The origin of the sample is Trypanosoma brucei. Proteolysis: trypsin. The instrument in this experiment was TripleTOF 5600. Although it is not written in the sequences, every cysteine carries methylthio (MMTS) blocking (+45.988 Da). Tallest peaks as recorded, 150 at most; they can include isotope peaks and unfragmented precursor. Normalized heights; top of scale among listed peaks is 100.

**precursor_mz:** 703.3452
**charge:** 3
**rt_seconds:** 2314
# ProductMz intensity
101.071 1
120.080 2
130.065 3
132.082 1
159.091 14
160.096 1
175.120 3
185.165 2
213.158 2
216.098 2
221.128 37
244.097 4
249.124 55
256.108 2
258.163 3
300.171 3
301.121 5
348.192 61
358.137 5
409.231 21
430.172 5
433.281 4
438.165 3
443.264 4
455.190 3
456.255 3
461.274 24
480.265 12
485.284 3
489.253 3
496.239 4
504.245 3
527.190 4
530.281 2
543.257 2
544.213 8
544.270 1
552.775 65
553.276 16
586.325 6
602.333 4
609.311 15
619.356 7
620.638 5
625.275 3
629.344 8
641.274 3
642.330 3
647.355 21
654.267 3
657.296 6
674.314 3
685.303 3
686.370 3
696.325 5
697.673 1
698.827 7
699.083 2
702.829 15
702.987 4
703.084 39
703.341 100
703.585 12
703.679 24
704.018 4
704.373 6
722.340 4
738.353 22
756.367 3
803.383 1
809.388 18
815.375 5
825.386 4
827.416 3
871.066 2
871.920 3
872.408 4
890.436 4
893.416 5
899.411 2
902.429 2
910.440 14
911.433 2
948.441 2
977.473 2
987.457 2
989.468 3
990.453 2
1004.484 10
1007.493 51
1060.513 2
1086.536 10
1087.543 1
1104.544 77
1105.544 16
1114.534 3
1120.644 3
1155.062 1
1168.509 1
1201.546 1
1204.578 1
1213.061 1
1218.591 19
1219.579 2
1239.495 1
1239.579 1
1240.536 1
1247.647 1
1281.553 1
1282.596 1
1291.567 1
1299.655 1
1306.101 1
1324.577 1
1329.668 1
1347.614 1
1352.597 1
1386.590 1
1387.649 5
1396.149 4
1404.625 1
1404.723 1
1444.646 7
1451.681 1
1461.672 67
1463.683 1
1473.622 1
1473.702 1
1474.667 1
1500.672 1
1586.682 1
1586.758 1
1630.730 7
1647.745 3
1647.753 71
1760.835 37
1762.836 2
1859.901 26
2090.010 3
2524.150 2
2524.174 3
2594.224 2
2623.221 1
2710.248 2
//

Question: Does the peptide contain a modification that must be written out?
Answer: None to report.

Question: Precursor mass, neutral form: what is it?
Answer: Multiplying (m/z − 1.00728) by 3 gives a neutral mass of 2107.014 Da.

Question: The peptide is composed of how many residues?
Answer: The peptide has 19 residues.

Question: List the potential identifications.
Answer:
* TFVLWGGENPPTAEEAPHR, probability 99%

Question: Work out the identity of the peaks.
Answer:
175.120  y1
409.231  y3
480.265  y4
609.311  y5
738.353  y6
809.388  y7
910.440  y8
1007.493  y9
504.245  y9^2+
1104.544  y10
552.775  y10^2+
1218.591  y11
674.314  y12^2+
1461.672  y14
1647.753  y15
1760.835  y16
1859.901  y17
620.638  y17^3+
249.124  b2
348.192  b3
461.274  b4
647.355  b5
890.436  b8
1004.484  b9
893.416  y8-NH3
990.453  y9-NH3
1086.536  y10-H2O
1444.646  y14-NH3
722.340  y14-H2O^2+
1630.730  y15-NH3
815.375  y15-H2O^2+
871.920  y16-H2O^2+
443.264  b4-H2O
629.344  b5-H2O
686.370  b6-H2O
987.457  b9-NH3
221.128  a2
433.281  a4
619.356  a5
697.673  parent-NH3^3+
703.341  parent^3+
185.165  int VL-CO
213.158  int VL
216.098  int EN-CO
244.097  int EN
300.171  int LW
358.137  int GGEN
430.172  int WGGE
456.255  int VLWG
496.239  int PPTAE
625.275  int PPTAEE
120.080  Imm-F
159.091  Imm-W
160.096  Imm-W isotope
553.276  y10^2+ isotope
703.679  parent^3+ isotope
704.018  parent^3+ 2nd isotope
872.408  y16-H2O^2+ isotope
911.433  y8 isotope
1087.543  y10-H2O isotope
1105.544  y10 isotope
1219.579  y11 isotope